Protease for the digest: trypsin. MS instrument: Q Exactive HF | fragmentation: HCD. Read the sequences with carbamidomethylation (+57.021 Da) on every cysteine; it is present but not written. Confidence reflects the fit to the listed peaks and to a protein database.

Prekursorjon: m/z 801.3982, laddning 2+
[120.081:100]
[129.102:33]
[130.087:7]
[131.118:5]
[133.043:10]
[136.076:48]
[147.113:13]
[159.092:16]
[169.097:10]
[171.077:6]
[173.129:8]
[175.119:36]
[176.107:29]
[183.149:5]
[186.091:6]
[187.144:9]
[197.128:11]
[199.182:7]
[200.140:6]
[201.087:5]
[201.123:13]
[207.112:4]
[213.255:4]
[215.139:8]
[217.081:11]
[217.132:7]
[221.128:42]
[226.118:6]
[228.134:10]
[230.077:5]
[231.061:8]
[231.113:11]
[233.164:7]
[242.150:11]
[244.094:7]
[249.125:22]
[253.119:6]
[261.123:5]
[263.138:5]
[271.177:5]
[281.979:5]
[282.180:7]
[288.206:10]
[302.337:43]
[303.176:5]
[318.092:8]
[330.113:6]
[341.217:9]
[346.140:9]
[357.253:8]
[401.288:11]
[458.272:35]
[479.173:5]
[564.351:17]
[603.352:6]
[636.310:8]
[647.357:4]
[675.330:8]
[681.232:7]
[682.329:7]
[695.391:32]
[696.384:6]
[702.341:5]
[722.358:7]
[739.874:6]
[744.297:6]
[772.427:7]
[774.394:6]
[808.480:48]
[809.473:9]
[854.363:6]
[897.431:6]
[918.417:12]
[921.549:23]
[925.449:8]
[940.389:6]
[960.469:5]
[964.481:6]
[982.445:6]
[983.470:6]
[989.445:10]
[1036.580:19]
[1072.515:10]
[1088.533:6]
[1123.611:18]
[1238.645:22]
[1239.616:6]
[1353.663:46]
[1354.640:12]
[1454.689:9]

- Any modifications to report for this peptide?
  The answer is no.

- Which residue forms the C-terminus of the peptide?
  The residue is arginine (R).

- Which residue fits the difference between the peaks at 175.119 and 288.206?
  Peak-to-peak difference 113.087; matches leucine or isoleucine (L/I), residue mass 113.084.

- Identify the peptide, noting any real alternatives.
  FTDDSDILMYLIR, probability 99%

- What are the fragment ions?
  y1 = 175.119, y2 = 288.206, y3 = 401.288, y4 = 564.351, y5 = 695.391, y6 = 808.480, y7 = 921.549, y8 = 1036.580, y9 = 1123.611, y10 = 1238.645, y11 = 1353.663, b2 = 249.125, b4 = 479.173, b6 = 681.232, y2-NH3 = 271.177, b2-H2O = 231.113, b3-H2O = 346.140, a2 = 221.128, TD internal = 217.081, DD internal = 231.061, DDS internal = 318.092, imm F = 120.081, imm Y = 136.076

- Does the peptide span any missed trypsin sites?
  Zero.

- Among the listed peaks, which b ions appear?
  b2, b4 and b6.

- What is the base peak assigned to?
  Peak at m/z 120.081, assigned imm F: the immonium ion of phenylalanine.